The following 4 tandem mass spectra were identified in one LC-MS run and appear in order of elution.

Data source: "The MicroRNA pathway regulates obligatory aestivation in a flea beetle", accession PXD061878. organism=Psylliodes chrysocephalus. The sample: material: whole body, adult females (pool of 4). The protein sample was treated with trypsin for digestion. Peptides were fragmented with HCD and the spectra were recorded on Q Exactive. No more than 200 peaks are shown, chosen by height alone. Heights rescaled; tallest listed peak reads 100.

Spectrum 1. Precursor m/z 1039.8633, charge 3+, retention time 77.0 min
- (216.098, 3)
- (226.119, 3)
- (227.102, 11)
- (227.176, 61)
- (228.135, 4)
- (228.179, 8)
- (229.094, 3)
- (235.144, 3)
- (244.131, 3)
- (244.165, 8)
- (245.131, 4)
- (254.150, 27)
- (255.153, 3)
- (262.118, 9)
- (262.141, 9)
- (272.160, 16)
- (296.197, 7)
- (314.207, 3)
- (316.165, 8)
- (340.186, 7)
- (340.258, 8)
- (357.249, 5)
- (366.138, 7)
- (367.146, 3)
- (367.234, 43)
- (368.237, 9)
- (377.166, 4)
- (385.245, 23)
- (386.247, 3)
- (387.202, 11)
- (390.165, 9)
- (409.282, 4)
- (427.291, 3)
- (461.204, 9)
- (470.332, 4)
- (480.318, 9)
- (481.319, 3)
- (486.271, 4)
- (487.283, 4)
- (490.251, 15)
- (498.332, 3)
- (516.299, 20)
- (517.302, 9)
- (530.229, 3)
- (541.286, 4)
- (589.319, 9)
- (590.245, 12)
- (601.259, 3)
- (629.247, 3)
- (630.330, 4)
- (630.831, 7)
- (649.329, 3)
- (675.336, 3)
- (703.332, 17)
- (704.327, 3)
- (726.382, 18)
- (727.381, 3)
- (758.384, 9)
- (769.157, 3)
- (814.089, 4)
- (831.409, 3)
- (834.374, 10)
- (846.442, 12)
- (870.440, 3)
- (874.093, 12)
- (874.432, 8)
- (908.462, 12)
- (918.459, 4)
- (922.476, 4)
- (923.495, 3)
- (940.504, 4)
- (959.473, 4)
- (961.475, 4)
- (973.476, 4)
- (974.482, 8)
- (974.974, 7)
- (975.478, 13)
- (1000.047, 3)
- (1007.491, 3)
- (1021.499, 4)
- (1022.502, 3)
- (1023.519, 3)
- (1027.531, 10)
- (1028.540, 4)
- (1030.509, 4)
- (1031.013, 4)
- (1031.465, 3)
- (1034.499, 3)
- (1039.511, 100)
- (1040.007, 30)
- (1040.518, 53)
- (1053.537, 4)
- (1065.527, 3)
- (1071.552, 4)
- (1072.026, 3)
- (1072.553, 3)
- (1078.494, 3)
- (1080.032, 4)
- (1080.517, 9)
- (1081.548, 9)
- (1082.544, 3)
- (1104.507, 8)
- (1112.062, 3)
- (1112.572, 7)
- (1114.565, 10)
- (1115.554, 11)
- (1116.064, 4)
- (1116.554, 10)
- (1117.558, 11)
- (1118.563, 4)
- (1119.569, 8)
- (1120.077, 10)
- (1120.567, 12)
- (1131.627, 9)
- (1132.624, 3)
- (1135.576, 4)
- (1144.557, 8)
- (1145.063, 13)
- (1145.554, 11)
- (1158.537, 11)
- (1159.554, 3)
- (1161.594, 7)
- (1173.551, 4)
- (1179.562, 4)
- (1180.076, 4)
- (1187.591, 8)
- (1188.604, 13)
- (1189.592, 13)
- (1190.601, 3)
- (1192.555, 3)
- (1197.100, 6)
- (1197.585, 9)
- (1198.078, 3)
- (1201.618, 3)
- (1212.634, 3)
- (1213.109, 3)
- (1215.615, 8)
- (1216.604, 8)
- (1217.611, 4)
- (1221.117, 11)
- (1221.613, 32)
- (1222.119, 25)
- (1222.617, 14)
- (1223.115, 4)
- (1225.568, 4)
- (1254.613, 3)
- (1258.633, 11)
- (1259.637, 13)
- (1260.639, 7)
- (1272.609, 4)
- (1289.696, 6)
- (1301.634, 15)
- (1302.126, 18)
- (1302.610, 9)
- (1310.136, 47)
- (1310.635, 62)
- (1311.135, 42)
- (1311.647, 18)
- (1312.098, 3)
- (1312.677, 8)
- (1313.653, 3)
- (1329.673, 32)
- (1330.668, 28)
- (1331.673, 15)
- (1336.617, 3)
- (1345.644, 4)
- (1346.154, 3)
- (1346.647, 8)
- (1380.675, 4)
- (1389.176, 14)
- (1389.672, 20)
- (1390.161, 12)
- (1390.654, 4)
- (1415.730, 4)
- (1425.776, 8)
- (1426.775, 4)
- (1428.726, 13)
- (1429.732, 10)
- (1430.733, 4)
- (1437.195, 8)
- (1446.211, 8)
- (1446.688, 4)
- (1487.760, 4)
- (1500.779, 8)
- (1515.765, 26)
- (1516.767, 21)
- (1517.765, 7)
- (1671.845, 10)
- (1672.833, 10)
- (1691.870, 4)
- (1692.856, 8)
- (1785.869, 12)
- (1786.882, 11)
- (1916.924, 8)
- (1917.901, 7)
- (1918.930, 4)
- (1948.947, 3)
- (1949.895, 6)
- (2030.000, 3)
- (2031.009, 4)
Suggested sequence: LLISAPEYAELMNGVSVNTSSTLHVLDDK selected as M+1
Confidence: 0.99
Chemical formula: C136H222N34O47S
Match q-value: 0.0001
Annotated peaks: 227.176 = b2; 228.179 = b2 M+1; 244.131 = y2-H2O; 254.150 = int. ISA-H2O; 255.153 = int. ISA-H2O M+1; 262.141 = y2; 272.160 = int. ISA; 296.197 = int. LIS-H2O; 314.207 = int. LIS; 340.258 = b3; 377.166 = y3; 385.245 = int. LISA; 386.247 = int. LISA M+1; 390.165 = int. PEY; 409.282 = b4-H2O; 427.291 = b4; 461.204 = int. APEY; 470.332 = a5; 480.318 = b5-H2O; 481.319 = b5-H2O M+1; 490.251 = y4; 498.332 = b5; 589.319 = y5; 590.245 = int. PEYAE; 703.332 = int. PEYAEL; 726.382 = y6; 727.381 = y6 M+1; 758.384 = y14++; 923.495 = y8-NH3; 940.504 = y8; 1027.531 = y9; 1028.540 = y9 M+1; 1080.032 = y20++; 1114.565 = y10; 1115.554 = y21++; 1116.064 = y21++ M+1; 1197.100 = y22++; 1197.585 = y11-H2O; 1215.615 = y11; 1301.634 = y24-NH3++; 1302.126 = y24-NH3++ M+1; 1310.136 = y24++; 1310.635 = y24++ M+1; 1311.135 = y24++ M+2; 1311.647 = y24++ M+3; 1313.653 = b12-H2O; 1329.673 = y12; 1330.668 = y12 M+1; 1331.673 = y12 M+2; 1336.617 = y25-H2O++; 1345.644 = y25++; 1346.154 = y25++ M+1; 1346.647 = y25++ M+2; 1380.675 = y26-NH3++; 1389.176 = y26++; 1389.672 = y26++ M+1; 1428.726 = y13; 1429.732 = y13 M+1; 1430.733 = y13 M+2; 1437.195 = y27-NH3++; 1515.765 = y14; 1516.767 = y14 M+1; 1517.765 = y14 M+2; 1671.845 = y16; 1785.869 = y17; 1786.882 = y17 M+1; 1916.924 = y18; 2030.000 = y19; 2031.009 = y19 M+1

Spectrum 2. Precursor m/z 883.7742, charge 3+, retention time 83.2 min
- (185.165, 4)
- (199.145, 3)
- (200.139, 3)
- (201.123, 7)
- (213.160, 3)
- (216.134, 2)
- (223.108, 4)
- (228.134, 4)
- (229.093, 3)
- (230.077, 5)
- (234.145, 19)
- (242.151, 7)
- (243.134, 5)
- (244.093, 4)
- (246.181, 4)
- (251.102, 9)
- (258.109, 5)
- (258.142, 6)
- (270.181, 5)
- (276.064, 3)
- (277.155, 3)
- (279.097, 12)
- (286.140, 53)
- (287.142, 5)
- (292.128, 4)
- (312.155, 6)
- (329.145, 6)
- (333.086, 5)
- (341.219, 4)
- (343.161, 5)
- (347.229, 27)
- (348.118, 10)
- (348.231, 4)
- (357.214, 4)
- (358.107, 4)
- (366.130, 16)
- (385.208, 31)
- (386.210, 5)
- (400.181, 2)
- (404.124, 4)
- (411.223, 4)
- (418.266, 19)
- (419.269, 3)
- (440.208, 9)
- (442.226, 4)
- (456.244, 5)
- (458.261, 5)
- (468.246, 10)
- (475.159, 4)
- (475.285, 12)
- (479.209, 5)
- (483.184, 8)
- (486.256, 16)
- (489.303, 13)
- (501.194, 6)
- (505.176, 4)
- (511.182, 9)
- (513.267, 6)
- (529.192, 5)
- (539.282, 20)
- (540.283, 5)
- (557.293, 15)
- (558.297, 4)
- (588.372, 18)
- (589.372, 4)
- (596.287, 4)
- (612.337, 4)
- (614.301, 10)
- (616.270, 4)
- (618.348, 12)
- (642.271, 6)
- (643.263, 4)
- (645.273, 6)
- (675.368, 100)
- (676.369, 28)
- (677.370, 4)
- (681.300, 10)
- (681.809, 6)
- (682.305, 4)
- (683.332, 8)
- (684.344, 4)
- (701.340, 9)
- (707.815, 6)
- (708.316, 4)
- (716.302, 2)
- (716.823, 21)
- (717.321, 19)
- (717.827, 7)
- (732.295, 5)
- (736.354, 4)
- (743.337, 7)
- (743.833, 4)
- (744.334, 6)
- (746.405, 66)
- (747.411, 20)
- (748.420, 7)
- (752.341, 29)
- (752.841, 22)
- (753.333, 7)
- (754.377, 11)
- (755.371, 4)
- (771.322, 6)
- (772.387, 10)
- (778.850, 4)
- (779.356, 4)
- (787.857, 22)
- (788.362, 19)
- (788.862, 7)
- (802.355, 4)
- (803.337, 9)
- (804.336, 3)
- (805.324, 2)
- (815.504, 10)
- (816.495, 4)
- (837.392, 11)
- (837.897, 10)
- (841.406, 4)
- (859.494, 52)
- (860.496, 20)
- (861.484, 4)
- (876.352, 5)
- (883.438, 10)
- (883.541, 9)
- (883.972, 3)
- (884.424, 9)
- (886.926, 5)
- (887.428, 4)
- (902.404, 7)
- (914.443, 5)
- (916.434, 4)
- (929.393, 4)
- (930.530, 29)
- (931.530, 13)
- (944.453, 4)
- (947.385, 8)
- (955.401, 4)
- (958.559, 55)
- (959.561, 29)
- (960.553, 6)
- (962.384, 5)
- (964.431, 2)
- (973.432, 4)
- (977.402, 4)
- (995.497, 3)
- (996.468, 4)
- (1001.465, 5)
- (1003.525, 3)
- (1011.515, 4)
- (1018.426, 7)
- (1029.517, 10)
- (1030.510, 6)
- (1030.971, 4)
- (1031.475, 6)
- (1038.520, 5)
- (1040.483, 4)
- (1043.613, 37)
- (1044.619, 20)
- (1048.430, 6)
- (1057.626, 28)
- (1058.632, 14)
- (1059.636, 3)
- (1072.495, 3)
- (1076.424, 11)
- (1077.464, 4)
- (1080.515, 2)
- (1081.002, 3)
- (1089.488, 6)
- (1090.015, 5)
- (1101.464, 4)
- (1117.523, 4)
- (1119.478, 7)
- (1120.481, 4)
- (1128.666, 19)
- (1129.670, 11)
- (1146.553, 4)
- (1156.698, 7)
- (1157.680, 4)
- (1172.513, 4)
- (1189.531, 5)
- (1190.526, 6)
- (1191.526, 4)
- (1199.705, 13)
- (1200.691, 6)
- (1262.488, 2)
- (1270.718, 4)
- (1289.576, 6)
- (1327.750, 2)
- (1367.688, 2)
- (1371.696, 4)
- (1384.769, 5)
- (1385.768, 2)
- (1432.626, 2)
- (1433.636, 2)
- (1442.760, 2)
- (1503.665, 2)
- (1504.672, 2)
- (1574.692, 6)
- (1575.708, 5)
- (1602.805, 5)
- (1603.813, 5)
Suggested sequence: YDSYIETTYQNNLLDNILQTVK selected as M+1
Confidence: 0.95
Chemical formula: C118H182N28O41
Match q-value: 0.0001
Annotated peaks: 246.181 = y2; 251.102 = a2; 279.097 = b2; 347.229 = y3; 348.118 = b3-H2O; 348.231 = y3 M+1; 366.130 = b3; 458.261 = y4-NH3; 475.285 = y4; 511.182 = b4-H2O; 529.192 = b4; 588.372 = y5; 589.372 = y5 M+1; 642.271 = b5; 771.322 = b6; 815.504 = y7; 883.438 = parent+++; 930.530 = y8; 931.530 = y8 M+1; 955.401 = b8-H2O; 973.432 = b8; 995.497 = y17-NH3++; 1043.613 = y9; 1044.619 = y9 M+1; 1156.698 = y10; 1270.718 = y11; 1384.769 = y12; 1385.768 = y12 M+1

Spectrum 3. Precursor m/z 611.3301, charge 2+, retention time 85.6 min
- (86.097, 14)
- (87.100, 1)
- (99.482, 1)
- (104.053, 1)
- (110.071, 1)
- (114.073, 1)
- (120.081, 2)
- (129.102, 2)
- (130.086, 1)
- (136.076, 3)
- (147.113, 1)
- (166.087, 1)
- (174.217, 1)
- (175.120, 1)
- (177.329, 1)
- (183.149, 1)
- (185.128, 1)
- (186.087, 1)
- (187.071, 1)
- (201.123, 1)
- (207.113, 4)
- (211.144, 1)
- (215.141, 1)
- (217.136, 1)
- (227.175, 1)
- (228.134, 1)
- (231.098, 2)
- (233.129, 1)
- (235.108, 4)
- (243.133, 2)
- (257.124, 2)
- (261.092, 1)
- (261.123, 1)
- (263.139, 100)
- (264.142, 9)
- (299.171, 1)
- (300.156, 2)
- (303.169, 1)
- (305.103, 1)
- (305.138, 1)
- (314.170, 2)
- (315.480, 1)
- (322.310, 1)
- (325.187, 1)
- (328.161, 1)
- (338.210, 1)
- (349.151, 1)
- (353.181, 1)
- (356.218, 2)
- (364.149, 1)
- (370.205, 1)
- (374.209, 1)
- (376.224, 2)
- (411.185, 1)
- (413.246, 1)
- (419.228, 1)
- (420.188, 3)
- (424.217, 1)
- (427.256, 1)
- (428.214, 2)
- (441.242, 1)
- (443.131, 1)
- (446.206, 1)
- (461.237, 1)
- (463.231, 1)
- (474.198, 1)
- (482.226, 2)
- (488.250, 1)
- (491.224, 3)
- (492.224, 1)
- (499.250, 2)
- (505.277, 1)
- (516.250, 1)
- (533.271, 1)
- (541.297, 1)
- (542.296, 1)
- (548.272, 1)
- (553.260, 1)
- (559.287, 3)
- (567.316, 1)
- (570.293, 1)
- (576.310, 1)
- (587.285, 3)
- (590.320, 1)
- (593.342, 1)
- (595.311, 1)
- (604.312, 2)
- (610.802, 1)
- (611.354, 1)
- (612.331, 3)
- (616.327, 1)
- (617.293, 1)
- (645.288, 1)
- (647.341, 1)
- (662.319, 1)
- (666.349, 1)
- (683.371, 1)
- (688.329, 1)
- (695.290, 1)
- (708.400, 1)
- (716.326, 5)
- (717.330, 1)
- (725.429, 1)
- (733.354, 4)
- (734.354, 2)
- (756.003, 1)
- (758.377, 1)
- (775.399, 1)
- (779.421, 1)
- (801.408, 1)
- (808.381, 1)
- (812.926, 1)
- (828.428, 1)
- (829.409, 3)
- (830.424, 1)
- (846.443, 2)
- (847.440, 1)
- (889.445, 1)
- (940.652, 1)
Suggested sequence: AYANALEIIPF
Confidence: 0.99
Chemical formula: C59H88N12O16
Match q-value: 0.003
Annotated peaks: 86.097 = immonium L/I; 87.100 = immonium L/I M+1; 120.081 = immonium F; 136.076 = immonium Y; 166.087 = y1; 183.149 = int. IP-CO; 185.128 = int. AL; 186.087 = int. AN; 207.113 = a2; 211.144 = int. IP; 215.141 = int. LE-CO; 227.175 = int. II; 235.108 = b2; 243.133 = int. LE; 257.124 = int. ANA; 263.139 = y2; 264.142 = y2 M+1; 299.171 = int. NAL; 314.170 = int. ALE; 338.210 = int. LEI-H2O; 349.151 = int. YAN; 356.218 = int. LEI; 376.224 = y3; 420.188 = b4; 427.256 = int. ALEI; 428.214 = int. NALE; 463.231 = a5; 474.198 = b5-NH3; 491.224 = b5; 492.224 = b5 M+1; 587.285 = b6-NH3; 604.312 = b6; 716.326 = b7-NH3; 717.330 = b7-NH3 M+1; 733.354 = b7; 734.354 = b7 M+1; 828.428 = b8-H2O; 829.409 = b8-NH3; 846.443 = b8; 847.440 = b8 M+1

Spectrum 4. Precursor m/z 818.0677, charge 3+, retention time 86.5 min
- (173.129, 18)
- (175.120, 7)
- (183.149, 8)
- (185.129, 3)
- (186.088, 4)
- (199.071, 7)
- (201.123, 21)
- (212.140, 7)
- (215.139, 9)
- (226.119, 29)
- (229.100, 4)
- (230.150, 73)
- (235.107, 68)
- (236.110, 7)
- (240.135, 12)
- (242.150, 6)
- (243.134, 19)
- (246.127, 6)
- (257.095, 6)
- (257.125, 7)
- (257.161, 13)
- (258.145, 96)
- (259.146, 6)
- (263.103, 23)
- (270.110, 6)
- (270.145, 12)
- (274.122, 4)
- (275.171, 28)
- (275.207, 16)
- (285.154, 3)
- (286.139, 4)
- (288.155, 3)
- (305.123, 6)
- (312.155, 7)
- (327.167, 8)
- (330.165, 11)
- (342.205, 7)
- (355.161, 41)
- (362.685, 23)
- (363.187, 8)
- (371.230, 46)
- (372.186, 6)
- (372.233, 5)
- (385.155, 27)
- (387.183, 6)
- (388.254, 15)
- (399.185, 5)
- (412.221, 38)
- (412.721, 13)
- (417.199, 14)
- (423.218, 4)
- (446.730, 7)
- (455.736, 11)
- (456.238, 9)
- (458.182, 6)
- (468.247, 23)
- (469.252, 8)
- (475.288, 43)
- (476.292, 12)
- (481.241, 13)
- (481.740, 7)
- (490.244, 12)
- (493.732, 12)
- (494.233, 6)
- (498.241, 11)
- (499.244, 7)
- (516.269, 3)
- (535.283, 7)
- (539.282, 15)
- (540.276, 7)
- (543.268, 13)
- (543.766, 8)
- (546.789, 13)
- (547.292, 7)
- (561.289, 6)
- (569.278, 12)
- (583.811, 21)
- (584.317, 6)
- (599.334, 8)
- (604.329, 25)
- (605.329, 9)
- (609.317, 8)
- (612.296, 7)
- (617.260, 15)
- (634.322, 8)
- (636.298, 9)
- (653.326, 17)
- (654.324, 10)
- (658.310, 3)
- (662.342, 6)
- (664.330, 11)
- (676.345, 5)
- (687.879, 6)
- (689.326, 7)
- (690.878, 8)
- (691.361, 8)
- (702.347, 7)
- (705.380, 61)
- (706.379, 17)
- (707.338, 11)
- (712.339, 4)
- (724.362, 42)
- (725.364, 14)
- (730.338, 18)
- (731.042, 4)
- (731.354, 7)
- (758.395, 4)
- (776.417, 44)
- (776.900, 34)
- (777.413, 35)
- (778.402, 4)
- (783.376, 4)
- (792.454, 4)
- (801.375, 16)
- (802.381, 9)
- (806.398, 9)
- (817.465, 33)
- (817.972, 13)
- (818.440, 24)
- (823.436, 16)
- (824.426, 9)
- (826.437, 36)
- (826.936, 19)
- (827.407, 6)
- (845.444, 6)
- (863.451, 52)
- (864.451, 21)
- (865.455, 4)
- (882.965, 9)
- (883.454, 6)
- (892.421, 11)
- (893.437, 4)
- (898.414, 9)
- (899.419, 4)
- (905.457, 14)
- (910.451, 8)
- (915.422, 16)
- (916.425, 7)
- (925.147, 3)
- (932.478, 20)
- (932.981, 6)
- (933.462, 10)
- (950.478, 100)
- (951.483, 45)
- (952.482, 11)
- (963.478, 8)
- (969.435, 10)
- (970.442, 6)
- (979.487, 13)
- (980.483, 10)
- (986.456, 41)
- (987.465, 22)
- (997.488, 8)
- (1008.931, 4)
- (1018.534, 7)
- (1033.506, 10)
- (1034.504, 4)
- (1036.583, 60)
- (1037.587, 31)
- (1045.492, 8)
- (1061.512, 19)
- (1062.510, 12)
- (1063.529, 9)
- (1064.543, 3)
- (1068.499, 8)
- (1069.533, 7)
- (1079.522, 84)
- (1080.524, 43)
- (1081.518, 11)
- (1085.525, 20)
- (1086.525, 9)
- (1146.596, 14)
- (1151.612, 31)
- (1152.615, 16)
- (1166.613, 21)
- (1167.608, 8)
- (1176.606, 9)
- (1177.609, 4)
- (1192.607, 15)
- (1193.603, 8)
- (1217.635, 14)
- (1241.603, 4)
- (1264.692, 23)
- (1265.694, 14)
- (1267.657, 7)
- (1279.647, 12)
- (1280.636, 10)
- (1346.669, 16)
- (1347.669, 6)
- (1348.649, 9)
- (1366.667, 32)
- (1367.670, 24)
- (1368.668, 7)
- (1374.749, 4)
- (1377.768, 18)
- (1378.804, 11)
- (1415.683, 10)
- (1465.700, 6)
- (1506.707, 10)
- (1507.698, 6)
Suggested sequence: DFPQELANAVSSLESSATESIQK selected as M+1
Confidence: 0.99
Chemical formula: C104H167N27O41
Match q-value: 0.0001
Annotated peaks: 173.129 = int. SL-CO; 185.129 = int. LA; 186.088 = int. AN; 201.123 = int. SL; 215.139 = int. EL-CO; 226.119 = int. PQ; 235.107 = a2; 236.110 = a2 M+1; 242.150 = int. IQ; 243.134 = int. EL; 257.125 = int. ANA; 257.161 = y2-H2O; 258.145 = y2-NH3; 259.146 = y2-NH3 M+1; 263.103 = b2; 270.145 = int. SSL-H2O; 275.171 = y2; 285.154 = int. NAV; 288.155 = int. SSL; 312.155 = int. SLE-H2O; 330.165 = int. SLE; 355.161 = int. PQE; 371.230 = y3-NH3; 372.186 = int. NAVS; 372.233 = y3-NH3 M+1; 388.254 = y3; 417.199 = int. SSLE; 423.218 = y8-H2O++; 468.247 = int. PQEL; 469.252 = int. PQEL M+1; 475.288 = y4; 476.292 = y4 M+1; 539.282 = int. PQELA; 604.329 = y5; 605.329 = y5 M+1; 617.260 = b5; 653.326 = int. PQELAN; 654.324 = int. PQELAN M+1; 702.347 = a6; 705.380 = y6; 706.379 = y6 M+1; 724.362 = y14-H2O++; 730.338 = b6; 776.417 = y7; 783.376 = b7-H2O; 801.375 = b7; 802.381 = b7 M+1; 845.444 = y8-H2O; 863.451 = y8; 864.451 = y8 M+1; 865.455 = y8 M+2; 915.422 = b8; 916.425 = b8 M+1; 932.478 = y9-H2O; 933.462 = y9-NH3; 950.478 = y9; 951.483 = y9 M+1; 952.482 = y9 M+2; 969.435 = b9-NH3; 970.442 = b9-NH3 M+1; 986.456 = b9; 987.465 = b9 M+1; 1061.512 = y10-H2O; 1062.510 = y10-H2O M+1; 1068.499 = b10-NH3; 1079.522 = y10; 1080.524 = y10 M+1; 1081.518 = y10 M+2; 1085.525 = b10; 1086.525 = b10 M+1; 1192.607 = y11; 1193.603 = y11 M+1; 1279.647 = y12; 1348.649 = y13-H2O; 1366.667 = y13; 1367.670 = y13 M+1; 1368.668 = y13 M+2